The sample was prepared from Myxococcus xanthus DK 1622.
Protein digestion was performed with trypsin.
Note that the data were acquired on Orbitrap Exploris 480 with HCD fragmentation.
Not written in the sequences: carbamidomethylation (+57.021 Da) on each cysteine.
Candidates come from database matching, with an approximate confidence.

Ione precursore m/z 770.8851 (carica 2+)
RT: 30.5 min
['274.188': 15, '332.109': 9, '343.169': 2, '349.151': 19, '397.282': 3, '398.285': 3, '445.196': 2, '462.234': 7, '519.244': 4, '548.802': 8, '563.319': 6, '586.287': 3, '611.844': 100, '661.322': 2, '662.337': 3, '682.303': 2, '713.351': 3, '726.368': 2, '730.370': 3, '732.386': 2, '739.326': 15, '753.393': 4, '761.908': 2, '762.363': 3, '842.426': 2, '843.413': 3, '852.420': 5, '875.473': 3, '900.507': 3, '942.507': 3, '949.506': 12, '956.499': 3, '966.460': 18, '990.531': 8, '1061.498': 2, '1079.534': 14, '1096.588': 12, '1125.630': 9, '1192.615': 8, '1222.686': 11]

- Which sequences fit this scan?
  1. SNFLINLGYGDAEK - 0.99

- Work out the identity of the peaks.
  519.244 y5, 682.303 y6, 739.326 y7, 852.420 y8, 966.460 y9, 1192.615 y11, 349.151 b3, 462.234 b4, 1079.534 b10, 445.196 y4-NH3, 842.426 b8-NH3, 762.363 prec-NH3 2+

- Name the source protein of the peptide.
  Putative NADH dehydrogenase/NAD(P)H nitroreductase MXAN_7067 (MXAN_7067, Q1CWP3), residues 170 to 183.

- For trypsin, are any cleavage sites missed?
  Missed cleavages: none.

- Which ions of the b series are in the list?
  b3, b4 and b10.

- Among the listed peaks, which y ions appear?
  y5, y6, y7, y8, y9 and y11.